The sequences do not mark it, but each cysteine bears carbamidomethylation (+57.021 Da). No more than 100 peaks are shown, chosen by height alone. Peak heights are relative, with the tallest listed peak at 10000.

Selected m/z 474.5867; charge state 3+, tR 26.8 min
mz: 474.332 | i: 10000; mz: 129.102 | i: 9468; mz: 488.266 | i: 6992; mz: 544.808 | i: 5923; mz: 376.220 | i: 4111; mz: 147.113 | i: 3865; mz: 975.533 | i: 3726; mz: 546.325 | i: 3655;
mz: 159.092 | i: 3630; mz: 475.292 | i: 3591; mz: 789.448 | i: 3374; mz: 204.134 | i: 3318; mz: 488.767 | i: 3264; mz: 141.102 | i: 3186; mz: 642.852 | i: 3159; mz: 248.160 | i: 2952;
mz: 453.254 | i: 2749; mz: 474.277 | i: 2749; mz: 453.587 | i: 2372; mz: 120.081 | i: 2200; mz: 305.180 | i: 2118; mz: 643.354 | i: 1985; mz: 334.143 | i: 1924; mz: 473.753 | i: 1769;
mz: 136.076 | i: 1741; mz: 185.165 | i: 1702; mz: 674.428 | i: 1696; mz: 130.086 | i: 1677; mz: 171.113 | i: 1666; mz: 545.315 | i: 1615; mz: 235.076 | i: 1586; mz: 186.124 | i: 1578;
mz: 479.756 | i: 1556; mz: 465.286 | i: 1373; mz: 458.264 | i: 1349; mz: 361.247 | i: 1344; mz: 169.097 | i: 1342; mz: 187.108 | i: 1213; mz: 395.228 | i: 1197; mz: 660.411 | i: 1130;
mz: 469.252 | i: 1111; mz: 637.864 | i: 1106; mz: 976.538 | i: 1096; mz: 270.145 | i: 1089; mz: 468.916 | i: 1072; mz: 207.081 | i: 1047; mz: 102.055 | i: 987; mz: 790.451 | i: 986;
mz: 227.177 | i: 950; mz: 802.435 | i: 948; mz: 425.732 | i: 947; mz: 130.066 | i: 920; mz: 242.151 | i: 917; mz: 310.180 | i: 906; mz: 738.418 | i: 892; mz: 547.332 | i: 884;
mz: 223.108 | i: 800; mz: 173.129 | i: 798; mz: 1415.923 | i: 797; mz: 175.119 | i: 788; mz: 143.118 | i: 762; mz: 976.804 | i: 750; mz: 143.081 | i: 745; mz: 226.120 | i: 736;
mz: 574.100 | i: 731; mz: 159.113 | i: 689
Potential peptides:
  M(+15.99)SVIWDKAVATGK: 99%
Modified residues: oxidation on M1; Precursor error: -0.1 ppm; Matched intensity: 62%; Cleavages seen: 11 of 12; Protein: Dihydropyrimidinase-related protein 3 (DPYSL3, Q14195); Position in protein: 362-374; Taxon: Homo sapiens
Identified fragments:
y1-18	129.102
y1-17	130.086
internal AV-28	143.118
y1	147.113
imm W	159.092
internal AV	171.113
y2-18	186.124
y2-17	187.108
y2	204.134
a2	207.081
b2	235.076
internal AVA	242.151
b3-64	270.145
y3	305.180
b3	334.143
y4	376.220
y8^2	395.228
precursor-64^3	453.254
precursor-64^3 M+1	453.587
y5-17	458.264
precursor-17^3	468.916
precursor-17^3 M+1	469.252
y9-17^2	479.756
y9^2	488.266
y9^2 M+1	488.767
y10^2	544.808
y10^2 M+1	545.315
y6	546.325
y6 M+1	547.332
y12^2	637.864
y7	674.428
y8	789.448
y8 M+1	790.451
y9	975.533
y9 M+1	976.538

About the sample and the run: Organism(s): Homo sapiens. Peptides were produced with trypsin as the protease. Tandem mass spectra were obtained by HCD.